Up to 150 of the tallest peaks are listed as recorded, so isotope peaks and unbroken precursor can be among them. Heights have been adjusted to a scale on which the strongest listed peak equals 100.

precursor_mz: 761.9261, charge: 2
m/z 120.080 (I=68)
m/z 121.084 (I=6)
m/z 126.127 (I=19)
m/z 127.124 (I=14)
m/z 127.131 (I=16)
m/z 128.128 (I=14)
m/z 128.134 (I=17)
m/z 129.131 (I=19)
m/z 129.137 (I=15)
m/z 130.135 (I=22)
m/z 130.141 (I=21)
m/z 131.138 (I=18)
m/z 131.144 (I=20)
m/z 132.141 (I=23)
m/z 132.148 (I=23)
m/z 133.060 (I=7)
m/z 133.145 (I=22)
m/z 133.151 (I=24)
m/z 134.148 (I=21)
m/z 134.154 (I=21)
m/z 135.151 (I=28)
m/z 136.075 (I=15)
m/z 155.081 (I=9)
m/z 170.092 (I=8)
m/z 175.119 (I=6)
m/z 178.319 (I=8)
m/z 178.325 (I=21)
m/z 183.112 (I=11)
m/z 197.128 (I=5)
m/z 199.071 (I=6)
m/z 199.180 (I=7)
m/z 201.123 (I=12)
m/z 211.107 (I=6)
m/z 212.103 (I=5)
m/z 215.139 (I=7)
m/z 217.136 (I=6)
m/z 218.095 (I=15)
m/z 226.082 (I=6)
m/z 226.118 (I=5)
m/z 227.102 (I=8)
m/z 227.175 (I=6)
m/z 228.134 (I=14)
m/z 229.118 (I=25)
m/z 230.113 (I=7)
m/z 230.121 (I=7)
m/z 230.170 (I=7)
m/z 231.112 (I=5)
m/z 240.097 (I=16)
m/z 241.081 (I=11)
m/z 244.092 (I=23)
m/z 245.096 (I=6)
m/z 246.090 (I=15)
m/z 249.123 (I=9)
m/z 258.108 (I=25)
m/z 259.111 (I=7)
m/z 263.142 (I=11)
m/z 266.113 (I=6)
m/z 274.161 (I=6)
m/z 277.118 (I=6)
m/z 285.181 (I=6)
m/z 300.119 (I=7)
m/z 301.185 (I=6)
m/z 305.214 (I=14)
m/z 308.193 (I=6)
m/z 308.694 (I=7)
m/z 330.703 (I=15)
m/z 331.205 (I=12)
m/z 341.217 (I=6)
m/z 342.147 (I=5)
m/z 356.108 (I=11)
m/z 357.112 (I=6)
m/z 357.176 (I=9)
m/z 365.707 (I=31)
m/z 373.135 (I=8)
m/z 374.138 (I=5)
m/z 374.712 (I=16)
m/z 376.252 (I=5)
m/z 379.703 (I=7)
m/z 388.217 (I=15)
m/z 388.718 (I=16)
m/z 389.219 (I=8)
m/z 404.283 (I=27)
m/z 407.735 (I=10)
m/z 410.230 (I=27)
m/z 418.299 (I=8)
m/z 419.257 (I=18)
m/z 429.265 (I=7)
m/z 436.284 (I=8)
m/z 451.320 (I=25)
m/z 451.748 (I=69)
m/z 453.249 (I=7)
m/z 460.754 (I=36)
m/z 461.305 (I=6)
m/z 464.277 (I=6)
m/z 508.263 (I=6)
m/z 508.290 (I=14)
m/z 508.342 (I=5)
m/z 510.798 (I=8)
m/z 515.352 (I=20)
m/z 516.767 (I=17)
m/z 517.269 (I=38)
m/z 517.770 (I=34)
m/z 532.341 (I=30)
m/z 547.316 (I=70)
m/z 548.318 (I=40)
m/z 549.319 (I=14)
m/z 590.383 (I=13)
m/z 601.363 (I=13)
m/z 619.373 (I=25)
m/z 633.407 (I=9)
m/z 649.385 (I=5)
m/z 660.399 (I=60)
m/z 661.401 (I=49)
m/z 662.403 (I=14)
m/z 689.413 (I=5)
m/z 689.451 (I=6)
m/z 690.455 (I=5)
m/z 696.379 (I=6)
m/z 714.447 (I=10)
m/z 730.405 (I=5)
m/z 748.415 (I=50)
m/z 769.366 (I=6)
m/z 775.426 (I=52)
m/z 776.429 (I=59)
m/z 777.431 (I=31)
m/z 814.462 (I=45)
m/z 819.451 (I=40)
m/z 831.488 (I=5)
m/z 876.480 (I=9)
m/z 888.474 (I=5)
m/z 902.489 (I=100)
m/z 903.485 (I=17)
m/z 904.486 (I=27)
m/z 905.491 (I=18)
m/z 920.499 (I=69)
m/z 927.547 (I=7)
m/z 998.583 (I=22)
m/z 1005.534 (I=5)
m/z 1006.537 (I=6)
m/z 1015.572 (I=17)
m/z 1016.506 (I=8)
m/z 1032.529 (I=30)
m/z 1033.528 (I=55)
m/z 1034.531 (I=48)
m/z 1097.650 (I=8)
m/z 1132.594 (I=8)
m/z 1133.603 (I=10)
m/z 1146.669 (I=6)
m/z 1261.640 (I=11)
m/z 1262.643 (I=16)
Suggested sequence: [TMTpro]-VGASEATLLNML
Estimated confidence: confident
Modifications: a TMTpro tag on the N-terminus
Molecular formula: C60[13C]7H116N14[15N]2O21S
Monoisotopic mass: 1521.8397 Da
Precursor mass error: -1.4 ppm
Bonds covered: 9 of 11
Precursor neutral mass: 1521.838 Da
Specificity: one end was not made by the enzyme
Assigned peaks:
m/z 126.127: reporter ion
m/z 127.124: reporter ion
m/z 127.131: reporter ion
m/z 128.128: reporter ion
m/z 128.134: reporter ion
m/z 129.131: reporter ion
m/z 129.137: reporter ion
m/z 130.135: reporter ion
m/z 130.141: reporter ion
m/z 131.138: reporter ion
m/z 131.144: reporter ion
m/z 132.141: reporter ion
m/z 132.148: reporter ion
m/z 133.145: reporter ion
m/z 133.151: reporter ion
m/z 134.148: reporter ion
m/z 134.154: reporter ion
m/z 135.151: reporter ion
m/z 263.142: y2
m/z 305.214: intact tag
m/z 341.217: internal LLN
m/z 404.283: b1
m/z 461.305: b2
m/z 532.341: b3
m/z 601.363: b4-H2O
m/z 619.373: b4
m/z 730.405: b5-H2O
m/z 748.415: b5
m/z 819.451: b6
m/z 902.489: b7-H2O
m/z 903.485: b7-H2O M+1
m/z 904.486: y8
m/z 905.491: y8 M+1
m/z 920.499: b7
m/z 1015.572: b8-H2O
m/z 1146.669: b9

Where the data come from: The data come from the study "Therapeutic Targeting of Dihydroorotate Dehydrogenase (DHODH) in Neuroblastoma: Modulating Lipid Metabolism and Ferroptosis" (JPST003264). The sample was sourced from Homo sapiens. Sample details: strain: SK-N-BE(2)C; material: cells; medium: DMEM with 10% fetal bovine serum; mixed conditions: Regorafenib vs DMSO vehicle, DHODH shRNA knockdown vs LacZ control; fraction: fraction 7. Cleavage enzyme: trypsin. How were the spectra acquired? On Orbitrap Fusion Lumos, using HCD.